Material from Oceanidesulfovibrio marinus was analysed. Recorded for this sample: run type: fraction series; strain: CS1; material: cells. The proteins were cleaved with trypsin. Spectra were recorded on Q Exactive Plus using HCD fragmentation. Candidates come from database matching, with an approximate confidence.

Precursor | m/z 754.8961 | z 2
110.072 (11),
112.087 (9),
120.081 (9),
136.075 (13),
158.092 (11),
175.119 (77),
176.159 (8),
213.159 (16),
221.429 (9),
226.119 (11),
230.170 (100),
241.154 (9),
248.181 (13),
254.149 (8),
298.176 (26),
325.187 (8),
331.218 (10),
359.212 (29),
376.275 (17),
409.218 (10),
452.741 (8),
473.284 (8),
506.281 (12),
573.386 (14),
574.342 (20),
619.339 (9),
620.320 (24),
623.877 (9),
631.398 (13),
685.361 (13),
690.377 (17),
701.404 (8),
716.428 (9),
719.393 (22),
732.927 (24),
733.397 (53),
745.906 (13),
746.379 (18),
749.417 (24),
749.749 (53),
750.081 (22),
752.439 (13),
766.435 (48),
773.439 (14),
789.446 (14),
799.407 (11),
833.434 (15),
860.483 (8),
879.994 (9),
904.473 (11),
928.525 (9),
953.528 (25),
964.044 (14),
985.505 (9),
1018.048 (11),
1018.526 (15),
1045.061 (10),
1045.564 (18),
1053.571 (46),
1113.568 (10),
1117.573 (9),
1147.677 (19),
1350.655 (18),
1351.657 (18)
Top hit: (tmt)-GFNAAVASLNC(cam)R (confidence 75%)
Observed mass: 1507.778 Da
Annotation: whole tag 230.170; y1 175.119; p-NH3++ 746.379; b5 690.377; b6 789.446; y1-NH3 158.092; Imm-F 120.081; Imm-R-NH3 112.087; b4 619.339; b7 860.483